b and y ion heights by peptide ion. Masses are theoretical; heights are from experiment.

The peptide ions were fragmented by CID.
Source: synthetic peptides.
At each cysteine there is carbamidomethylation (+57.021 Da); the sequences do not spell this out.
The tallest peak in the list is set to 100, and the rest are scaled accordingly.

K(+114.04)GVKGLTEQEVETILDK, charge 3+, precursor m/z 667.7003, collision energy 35
244.658	4	y4(2+)
262.140	10	y2
292.679	1	b5(2+)
300.167	3	b2
349.221	1	b6(2+)
375.224	26	y3
399.235	18	b3
399.745	8	b7(2+)
409.237	1	y7(2+)
464.267	24	b8(2+)
473.758	4	y8(2+)
488.308	22	y4
527.330	7	b4
528.296	69	b9(2+)
537.787	16	y9(2+)
584.351	35	b5
589.356	28	y5
592.817	87	b10(2+)
602.309	6	y10(2+)
642.351	100	b11(2+)
652.833	13	y11(2+)
697.436	24	b6
706.873	26	b12(2+)
709.375	3	y12(2+)
718.398	74	y6
757.396	28	b13(2+)
798.483	22	b7
801.933	5	y14(2+)
813.938	27	b14(2+)
817.467	81	y7
851.467	7	y15(2+)
870.481	23	b15(2+)
879.978	4	y16(2+)
927.526	38	b8
946.509	47	y8
1055.584	7	b9
1074.568	17	y9
1184.627	1	b10
1203.610	4	y10

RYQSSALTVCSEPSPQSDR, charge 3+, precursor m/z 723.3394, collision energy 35
301.648	5	y5(2+)
345.164	3	y6(2+)
377.178	8	y3
393.691	27	y7(2+)
403.711	2	b7(2+)
448.230	3	b3
454.235	5	b8(2+)
458.212	6	y8(2+)
501.728	6	y9(2+)
503.769	5	b9(2+)
535.262	3	b4
581.743	12	y10(2+)
583.785	16	b10(2+)
602.289	12	y5
622.294	8	b5
627.301	8	b11(2+)
631.278	9	y11(2+)
681.801	12	y12(2+)
689.321	12	y6
691.822	100	b12(2+)
693.331	38	b6
738.343	5	y13(2+)
740.348	5	b13(2+)
783.865	9	b14(2+)
786.374	81	y7
806.416	8	b7
817.378	6	y15(2+)
832.391	3	b15(2+)
860.894	5	y16(2+)
896.420	11	b16(2+)
907.463	5	b8
915.417	9	y8
924.923	3	y17(2+)
939.936	6	b17(2+)
997.450	5	b18(2+)
1002.449	9	y9
1006.532	14	b9
1162.479	9	y10
1166.562	3	b10
1382.637	11	b12

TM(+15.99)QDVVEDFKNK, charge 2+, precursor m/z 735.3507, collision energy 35
249.090	5	b2
261.156	3	y2
390.698	4	y6(2+)
492.176	3	b4
547.280	1	y9(2+)
605.276	100	b10(2+)
611.309	1	y10(2+)
651.346	4	y5
662.298	3	b11(2+)
690.313	4	b6
819.355	36	b7
934.382	27	b8
1081.451	11	b9
1323.589	3	b11

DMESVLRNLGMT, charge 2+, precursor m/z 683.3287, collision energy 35
247.075	1	b2
251.106	4	y2
308.127	3	y3
376.117	3	b3
416.205	2	b7(2+)
421.212	2	y4
463.149	2	b4
529.769	2	b9(2+)
535.254	6	y5
558.279	19	b10(2+)
560.295	3	y10(2+)
562.218	5	b5
623.800	100	b11(2+)
625.815	3	y11(2+)
675.302	45	b6
691.356	13	y6
804.440	24	y7
831.403	12	b7
903.508	3	y8
945.446	6	b8
990.540	6	y9
1058.530	36	b9
1115.551	28	b10
1119.583	1	y10
1246.592	3	b11

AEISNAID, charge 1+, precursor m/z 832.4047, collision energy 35
314.171	4	b3
432.209	4	y4
515.246	7	b5
519.241	9	y5
586.283	80	b6
632.325	11	y6
699.367	100	b7

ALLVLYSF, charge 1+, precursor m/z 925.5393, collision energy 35
298.213	5	b3
397.281	18	b4
416.182	8	y3
510.365	41	b5
529.266	7	y4
628.334	21	y5
673.428	100	b6
741.418	5	y6
760.460	82	b7

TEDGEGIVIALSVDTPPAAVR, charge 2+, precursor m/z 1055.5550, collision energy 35
345.224	4	y3
346.124	1	b3
513.314	5	y5
532.189	3	b5
589.210	1	b6
598.835	1	y12(2+)
610.367	100	y6
702.294	8	b7
711.415	38	y7
801.362	14	b8
826.442	54	y8
854.486	2	y17(2+)
882.996	1	y18(2+)
914.447	18	b9
925.510	39	y9
940.510	2	y19(2+)
985.484	25	b10
1012.542	95	y10
1098.568	32	b11
1125.626	49	y11
1185.600	15	b12
1196.663	68	y12
1284.668	6	b13
1309.747	41	y13
1399.695	16	b14
1408.816	33	y14
1500.743	56	b15
1521.900	2	y15
1578.921	5	y16
1597.796	2	b16
1765.885	4	b18
1836.923	3	b19
1935.991	7	b20

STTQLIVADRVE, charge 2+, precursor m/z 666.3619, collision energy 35
247.129	10	y2
403.230	15	y3
418.193	3	b4
518.257	39	y4
521.798	2	y9(2+)
531.277	20	b5
543.301	100	b10(2+)
572.322	13	y10(2+)
589.294	61	y5
592.835	89	b11(2+)
622.846	2	y11(2+)
644.361	37	b6
688.362	80	y6
743.430	27	b7
801.446	43	y7
814.467	18	b8
914.531	15	y8
929.494	10	b9
1042.589	3	y9
1085.595	51	b10
1143.637	2	y10
1184.663	23	b11